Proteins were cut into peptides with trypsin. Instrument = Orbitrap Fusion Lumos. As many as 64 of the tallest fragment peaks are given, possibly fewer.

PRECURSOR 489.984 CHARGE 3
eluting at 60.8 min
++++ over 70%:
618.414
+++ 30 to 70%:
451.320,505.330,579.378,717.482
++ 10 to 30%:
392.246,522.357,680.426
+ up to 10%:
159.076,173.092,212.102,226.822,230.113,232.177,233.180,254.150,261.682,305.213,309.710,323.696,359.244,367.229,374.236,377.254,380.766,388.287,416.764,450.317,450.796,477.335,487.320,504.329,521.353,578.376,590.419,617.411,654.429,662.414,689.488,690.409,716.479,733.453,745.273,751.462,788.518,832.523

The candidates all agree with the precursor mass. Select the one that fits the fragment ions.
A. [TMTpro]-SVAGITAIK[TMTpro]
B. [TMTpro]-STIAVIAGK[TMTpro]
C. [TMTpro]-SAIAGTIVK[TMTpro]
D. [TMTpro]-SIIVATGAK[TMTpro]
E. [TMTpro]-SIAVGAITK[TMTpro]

D fits best. Matched fragment ions of the b and y series: 2 for A, 3 for B, 2 for C, 11 for D and 3 for E.

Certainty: almost certain
Peak labels:
451.320	y1
522.357	y2
261.682	y2++
579.378	y3
680.426	y4
751.462	y5
392.246	b1
505.330	b2
618.414	b3
717.482	b4
788.518	b5
662.414	y4-H2O
733.453	y5-H2O
367.229	y5-H2O++
832.523	y6-H2O
416.764	y6-H2O++
487.320	b2-H2O
477.335	a2
590.419	a3
689.488	a4
159.076	TG internal
173.092	AT internal
212.102	ATG-H2O internal
230.113	ATG internal
305.213	cleaved tag